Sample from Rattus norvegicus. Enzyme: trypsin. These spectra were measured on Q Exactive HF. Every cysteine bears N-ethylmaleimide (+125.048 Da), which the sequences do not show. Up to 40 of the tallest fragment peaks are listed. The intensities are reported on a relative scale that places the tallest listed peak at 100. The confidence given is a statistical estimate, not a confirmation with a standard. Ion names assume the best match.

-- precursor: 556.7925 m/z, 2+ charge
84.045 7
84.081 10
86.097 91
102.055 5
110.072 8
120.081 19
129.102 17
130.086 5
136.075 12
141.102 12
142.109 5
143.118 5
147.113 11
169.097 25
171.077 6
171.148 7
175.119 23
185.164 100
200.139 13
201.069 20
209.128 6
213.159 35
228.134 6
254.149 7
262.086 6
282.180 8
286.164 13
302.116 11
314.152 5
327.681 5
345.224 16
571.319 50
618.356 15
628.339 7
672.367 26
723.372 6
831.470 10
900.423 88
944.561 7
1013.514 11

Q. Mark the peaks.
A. 84.045 immonium E-H2O, 86.097 immonium L/I, 102.055 immonium E, 175.119 y1, 185.164 a2, 213.159 b2, 286.164 y5²⁺, 327.681 y6-H2O²⁺, 345.224 y3, 571.319 y5, 672.367 y6, 900.423 y7, 1013.514 y8

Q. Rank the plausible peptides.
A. VLCTPEGIR [99%]